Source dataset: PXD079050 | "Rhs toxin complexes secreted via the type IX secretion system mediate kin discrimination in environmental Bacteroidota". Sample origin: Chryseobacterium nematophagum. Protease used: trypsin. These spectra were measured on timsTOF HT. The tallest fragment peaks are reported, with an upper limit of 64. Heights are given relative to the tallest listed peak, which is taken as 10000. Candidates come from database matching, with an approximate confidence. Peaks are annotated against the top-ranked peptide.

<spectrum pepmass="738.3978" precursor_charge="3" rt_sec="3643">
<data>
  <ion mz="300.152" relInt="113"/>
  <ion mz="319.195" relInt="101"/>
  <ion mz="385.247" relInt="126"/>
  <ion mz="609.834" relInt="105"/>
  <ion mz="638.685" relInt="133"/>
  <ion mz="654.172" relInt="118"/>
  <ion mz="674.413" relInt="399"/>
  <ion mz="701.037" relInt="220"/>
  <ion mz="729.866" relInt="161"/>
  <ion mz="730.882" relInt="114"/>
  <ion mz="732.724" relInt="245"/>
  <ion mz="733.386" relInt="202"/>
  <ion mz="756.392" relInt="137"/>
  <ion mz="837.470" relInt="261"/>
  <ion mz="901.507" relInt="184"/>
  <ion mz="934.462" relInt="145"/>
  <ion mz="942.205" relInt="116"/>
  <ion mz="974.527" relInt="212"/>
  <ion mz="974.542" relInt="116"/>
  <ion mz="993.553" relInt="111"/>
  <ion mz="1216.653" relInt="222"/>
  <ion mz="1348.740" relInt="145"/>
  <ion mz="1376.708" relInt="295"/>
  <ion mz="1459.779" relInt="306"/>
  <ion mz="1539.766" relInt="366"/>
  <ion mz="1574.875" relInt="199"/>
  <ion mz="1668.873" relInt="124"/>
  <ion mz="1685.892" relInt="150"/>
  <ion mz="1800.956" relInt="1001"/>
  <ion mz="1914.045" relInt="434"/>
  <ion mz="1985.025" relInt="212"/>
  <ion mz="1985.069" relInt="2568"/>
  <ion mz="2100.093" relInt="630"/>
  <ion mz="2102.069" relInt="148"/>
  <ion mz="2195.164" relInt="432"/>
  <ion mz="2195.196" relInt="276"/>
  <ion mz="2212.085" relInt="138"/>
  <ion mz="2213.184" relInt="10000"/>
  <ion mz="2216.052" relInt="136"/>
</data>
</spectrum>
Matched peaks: 319.20 -> y(3) +ATK, 674.41 -> y(6) +LLE, 837.47 -> y(7) +Y, 974.53 -> y(8) +H, 1216.65 -> y(10) +LQ(deam), 1459.78 -> y(12) +KD, 1800.96 -> y(15) +NNL, 1914.05 -> y(16) +I, 638.69 -> y(16)+++, 1985.07 -> y(17) +A, 2100.09 -> y(18) +D, 300.15 -> b(3) +IDA, 1376.71 -> b(12), 1539.77 -> b(13) +Y, 1668.87 -> y(14)-H2O, 732.72 -> prec-NH3+++, 2213.18 -> prec
Likeliest peptide: IDAINNLKDLQ(deam)HYLLEATK
Confidence in the match: 0.95
Also possible: -
PTMs: deamidation on Q11
Formula: C99H161N25O32
Precursor error: -1.1 ppm
Backbone bonds with an ion: 10 of 18
From protein: M13 family peptidase (D1632_14280, A0A3M7LC85)
Precursor neutral mass: 2212.172 Da